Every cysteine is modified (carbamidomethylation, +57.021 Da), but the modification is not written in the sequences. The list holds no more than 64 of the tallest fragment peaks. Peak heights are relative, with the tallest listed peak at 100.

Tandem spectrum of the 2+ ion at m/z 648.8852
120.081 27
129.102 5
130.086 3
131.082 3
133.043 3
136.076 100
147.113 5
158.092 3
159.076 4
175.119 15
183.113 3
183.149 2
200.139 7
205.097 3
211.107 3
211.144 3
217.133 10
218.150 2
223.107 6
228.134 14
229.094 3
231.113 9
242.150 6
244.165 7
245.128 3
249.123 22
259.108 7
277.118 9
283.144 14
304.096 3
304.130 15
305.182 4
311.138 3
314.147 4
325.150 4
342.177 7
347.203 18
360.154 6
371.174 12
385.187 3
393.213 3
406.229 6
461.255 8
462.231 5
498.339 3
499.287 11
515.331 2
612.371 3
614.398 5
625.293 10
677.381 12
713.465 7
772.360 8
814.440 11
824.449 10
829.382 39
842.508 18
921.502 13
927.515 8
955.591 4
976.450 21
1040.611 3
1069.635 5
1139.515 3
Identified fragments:
m/z 158.092: y1-NH3
m/z 175.119: y1
m/z 200.139: a2
m/z 211.107: b2-NH3
m/z 228.134: b2
m/z 325.150: b3-NH3
m/z 342.177: b3
m/z 515.331: y4
m/z 614.398: y5
m/z 713.465: y6
m/z 842.508: y7
m/z 955.591: y8
m/z 1069.635: y9
Sequence: LNNIEVVQVLR 0.99
Mods: none | Explained intensity: 16% | Bonds covered: 7 of 10 | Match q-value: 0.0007 | Order not shown by the fragments: L1-N2, Q8-L10

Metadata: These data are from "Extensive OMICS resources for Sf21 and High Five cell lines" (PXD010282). Organisms in this study: Spodoptera frugiperda and Trichoplusia ni. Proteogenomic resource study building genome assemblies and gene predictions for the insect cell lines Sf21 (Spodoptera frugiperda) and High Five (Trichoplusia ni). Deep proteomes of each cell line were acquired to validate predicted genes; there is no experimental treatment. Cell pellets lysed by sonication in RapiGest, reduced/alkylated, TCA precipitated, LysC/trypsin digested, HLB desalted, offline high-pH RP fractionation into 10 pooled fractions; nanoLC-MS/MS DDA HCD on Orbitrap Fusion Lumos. Experimental condition: strain: Sf21; material: cells; extract: tryptic peptides, high pH reversed-phase prefractionated; method: MaxQuant Andromeda peak list, HCD FTMS. Proteins were subjected to digestion with trypsin. Where isotope peaks gave a fragment's charge, it was converted to its singly charged m/z.